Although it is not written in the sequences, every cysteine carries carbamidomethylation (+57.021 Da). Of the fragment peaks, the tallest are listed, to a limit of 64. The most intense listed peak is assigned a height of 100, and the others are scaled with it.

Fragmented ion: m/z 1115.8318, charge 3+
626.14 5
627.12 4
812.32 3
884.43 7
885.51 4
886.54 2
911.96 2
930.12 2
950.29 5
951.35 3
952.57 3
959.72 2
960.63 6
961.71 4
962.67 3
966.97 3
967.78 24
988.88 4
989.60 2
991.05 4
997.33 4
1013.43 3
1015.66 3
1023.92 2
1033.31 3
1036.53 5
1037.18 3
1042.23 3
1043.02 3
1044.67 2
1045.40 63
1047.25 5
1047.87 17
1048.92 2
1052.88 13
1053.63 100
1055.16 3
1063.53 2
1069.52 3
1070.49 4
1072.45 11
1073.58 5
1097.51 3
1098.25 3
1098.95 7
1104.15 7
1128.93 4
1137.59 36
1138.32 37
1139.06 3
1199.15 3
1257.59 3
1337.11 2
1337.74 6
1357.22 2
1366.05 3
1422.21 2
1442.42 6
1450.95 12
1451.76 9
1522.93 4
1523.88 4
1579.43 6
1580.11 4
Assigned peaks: y10 = 950.29 | y22++ = 1045.40 | y24++ = 1137.59 | y28++ = 1337.11 | y31++ = 1450.95 | y31+++ = 967.78 | y34+++ = 1053.63 | b12 = 1072.45 | y10 isotope = 951.35 | b12 isotope = 1073.58
Top candidate: GMP[Oxidation]GSP[Oxidation]GGP[Oxidation]GNDGKP[Oxidation]GPP[Oxidation]GSQGESGRPGPPGP[Oxidation]SGP[Oxidation]R
Conf.: less likely, 15%
Alternative assignments: GM[Oxidation]PGSP[Oxidation]GGP[Oxidation]GNDGKP[Oxidation]GPP[Oxidation]GSQGESGRP[Oxidation]GPPGPSGP[Oxidation]R (less likely, 5%); GM[Oxidation]PGSP[Oxidation]GGP[Oxidation]GNDGKP[Oxidation]GPP[Oxidation]GSQGESGRPGPP[Oxidation]GPSGP[Oxidation]R (less likely, 5%); GM[Oxidation]PGSP[Oxidation]GGP[Oxidation]GNDGKP[Oxidation]GPP[Oxidation]GSQGESGRP[Oxidation]GPPGP[Oxidation]SGPR (less likely, 5%)

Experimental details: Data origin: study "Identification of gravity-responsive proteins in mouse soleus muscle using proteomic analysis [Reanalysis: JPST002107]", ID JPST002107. The specimen is from Mus musculus. Experimental condition: strain: C57BL/6J; material: soleus muscle; treatment: hypergravity. Proteins were digested with trypsin. The instrument used was LTQ Orbitrap Elite. The fragment scans are low resolution (about ±0.5 m/z).